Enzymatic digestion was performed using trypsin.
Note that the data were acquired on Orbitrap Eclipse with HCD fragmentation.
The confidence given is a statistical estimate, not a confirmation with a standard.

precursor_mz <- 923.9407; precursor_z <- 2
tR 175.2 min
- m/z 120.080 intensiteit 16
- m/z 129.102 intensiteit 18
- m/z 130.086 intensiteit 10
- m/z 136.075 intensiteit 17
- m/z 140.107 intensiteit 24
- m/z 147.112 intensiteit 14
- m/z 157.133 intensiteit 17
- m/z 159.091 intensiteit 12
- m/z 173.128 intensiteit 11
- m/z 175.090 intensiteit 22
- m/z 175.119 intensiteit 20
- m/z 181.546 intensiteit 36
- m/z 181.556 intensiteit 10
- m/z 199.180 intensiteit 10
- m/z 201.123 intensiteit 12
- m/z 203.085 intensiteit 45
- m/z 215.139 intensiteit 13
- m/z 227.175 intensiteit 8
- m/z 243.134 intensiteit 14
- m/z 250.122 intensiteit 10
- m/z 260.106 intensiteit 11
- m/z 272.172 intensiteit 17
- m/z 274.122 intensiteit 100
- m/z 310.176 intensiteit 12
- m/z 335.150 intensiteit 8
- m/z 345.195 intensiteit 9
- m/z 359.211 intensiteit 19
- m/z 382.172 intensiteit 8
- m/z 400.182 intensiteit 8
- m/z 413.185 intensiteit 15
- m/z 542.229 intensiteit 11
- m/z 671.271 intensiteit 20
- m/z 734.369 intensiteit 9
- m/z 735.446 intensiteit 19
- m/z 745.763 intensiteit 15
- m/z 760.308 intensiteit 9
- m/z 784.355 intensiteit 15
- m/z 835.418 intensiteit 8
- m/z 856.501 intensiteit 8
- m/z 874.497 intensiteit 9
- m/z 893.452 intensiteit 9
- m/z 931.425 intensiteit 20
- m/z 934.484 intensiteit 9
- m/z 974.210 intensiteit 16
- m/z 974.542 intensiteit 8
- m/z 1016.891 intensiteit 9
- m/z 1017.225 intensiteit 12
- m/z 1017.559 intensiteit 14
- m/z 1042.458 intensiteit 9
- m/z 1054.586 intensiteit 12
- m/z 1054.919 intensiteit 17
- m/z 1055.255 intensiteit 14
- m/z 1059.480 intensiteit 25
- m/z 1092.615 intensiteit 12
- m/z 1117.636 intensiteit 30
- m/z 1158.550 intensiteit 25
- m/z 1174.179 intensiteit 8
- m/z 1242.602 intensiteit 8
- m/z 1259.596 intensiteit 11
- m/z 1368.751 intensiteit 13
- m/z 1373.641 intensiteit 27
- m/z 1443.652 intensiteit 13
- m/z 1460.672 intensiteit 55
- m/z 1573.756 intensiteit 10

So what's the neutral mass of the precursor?
1845.867 Da, where the mass equals 2 times (m/z − 1.00728).

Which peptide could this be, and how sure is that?
MAAISNTVQFLEEYCK
Estimated probability: 0.99

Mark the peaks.
y1 147.112
y2 250.122
y3 413.185
y4 542.229
y5 671.271
y6 784.355
y7 931.425
y8 1059.480
y9 1158.550
y10 1259.596
y11 1373.641
y12 1460.672
y13 1573.756
b2 203.085
b3 274.122
y1-18 129.102
y1-17 130.086
y8-17 1042.458
y12-17 1443.652
a2 175.090
internal IS-28 173.128
internal IS 201.123
internal LE-28 215.139
internal LE 243.134
imm. F 120.080
imm. Y 136.075

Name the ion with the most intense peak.
The annotation at m/z 274.122 is b3, which stands for the first 3 residues (MAA), charge 1+.

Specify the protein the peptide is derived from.
Tripartite motif-containing protein 16-like protein (TRIM16L, Q309B1, Homo sapiens), residues 56 to 71 (shared; other genes: 1).